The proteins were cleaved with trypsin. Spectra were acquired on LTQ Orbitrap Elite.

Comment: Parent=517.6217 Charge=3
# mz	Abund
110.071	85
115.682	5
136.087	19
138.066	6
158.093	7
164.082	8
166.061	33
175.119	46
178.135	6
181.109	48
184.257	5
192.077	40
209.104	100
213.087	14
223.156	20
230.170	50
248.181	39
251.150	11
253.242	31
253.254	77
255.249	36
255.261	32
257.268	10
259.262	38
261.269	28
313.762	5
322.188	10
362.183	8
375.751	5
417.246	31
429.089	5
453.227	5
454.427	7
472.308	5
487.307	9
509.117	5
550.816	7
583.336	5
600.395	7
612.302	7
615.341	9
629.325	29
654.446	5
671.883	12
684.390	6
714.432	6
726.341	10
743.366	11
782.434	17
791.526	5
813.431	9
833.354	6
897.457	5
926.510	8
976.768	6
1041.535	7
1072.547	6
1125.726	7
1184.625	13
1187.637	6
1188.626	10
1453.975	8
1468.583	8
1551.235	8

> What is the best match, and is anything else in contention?
AHLEK(tmt)NPDLER
Certainty: 0.99

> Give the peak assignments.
{"b(2)": 209.104, "Imm-H": 110.071, "tag ion": 230.170, "a(2)": 181.109, "y(1)": 175.119, "y(3)": 417.246, "y(5)": 629.325, "y(9)++": 671.883, "y(6)": 743.366, "y(6)-NH3": 726.341, "b(3)": 322.188, "y(8)++": 615.341, "y(7)++": 550.816, "y(1)-NH3": 158.093, "internal LEK(tmt)": 600.395, "y(5)-NH3": 612.302, "internal LEK(tmt)N": 714.432, "internal K(tmt)NPD": 684.390}

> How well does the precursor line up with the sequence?
Calculated m/z 517.6211 implies an error of +1.1 ppm.

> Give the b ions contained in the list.
b2 and b3.